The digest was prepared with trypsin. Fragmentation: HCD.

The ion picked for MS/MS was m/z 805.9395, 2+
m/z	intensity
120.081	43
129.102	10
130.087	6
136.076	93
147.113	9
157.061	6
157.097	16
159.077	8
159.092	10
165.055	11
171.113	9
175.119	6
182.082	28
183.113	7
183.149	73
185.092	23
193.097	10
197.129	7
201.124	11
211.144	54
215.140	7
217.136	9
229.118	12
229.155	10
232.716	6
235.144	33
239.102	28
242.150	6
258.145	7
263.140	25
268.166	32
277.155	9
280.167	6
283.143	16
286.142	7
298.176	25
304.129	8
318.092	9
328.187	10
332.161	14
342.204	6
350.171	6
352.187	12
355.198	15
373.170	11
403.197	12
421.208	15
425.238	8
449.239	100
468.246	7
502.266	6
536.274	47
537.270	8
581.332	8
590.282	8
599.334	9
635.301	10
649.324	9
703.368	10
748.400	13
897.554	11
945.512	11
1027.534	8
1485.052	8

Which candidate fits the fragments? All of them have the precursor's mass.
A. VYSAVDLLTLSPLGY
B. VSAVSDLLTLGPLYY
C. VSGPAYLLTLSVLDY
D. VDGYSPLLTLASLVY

(A)

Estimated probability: 0.99
Assigned peaks: 136.076: imm. Y, 157.097: SP-CO internal, 159.077: SA internal, 171.113: AV internal, 182.082: y(1), 183.113: LS-H2O internal, 183.149: PL-CO internal, 185.092: SP internal, 197.129: LT-H2O internal, 201.124: LS internal, 211.144: PL internal, 215.140: LT internal, 229.118: DL internal, 235.144: a(2), 239.102: y(2), 258.145: SAV internal, 263.140: b(2), 268.166: PLG internal, 280.167: LSP-H2O internal, 286.142: AVD internal, 298.176: LSP internal, 328.187: VDL internal, 332.161: b(3)-H2O, 342.204: DLL internal, 350.171: b(3), 352.187: y(3), 355.198: SPLG internal, 373.170: SAVD internal, 403.197: b(4)-H2O, 421.208: b(4), 449.239: y(4), 502.266: b(5)-H2O, 536.274: y(5), 635.301: b(6)